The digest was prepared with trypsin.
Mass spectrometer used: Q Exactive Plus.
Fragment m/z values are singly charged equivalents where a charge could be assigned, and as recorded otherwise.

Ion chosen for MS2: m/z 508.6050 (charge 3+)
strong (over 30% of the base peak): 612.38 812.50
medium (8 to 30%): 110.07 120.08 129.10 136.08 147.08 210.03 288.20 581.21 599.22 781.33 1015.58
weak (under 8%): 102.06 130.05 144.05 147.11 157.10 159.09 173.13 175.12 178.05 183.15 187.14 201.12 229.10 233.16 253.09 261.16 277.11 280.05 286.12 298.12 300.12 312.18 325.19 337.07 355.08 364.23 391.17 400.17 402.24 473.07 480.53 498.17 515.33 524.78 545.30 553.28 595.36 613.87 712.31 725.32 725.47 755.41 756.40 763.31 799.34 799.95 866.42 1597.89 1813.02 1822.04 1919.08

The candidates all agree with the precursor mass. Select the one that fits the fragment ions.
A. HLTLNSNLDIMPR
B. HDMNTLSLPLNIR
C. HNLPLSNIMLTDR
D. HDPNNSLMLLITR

The answer is B. Tally of matched b and y ions: 1 for A, 14 for B, 1 for C and 2 for D.

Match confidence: confident, 99%
Annotation:
110.07: immonium H
173.13: int. LS-CO
175.12: y1
201.12: int. LS
253.09: b2
288.20: y2
300.12: b5++
325.19: int. PLN
391.17: b7-H2O++
400.17: b7++
402.24: y3
498.17: b4
515.33: y4
581.21: b5-H2O
595.36: y5-NH3
599.22: b5
612.38: y5
712.31: b6
725.47: y6
781.33: b7-H2O
799.34: b7
812.50: y7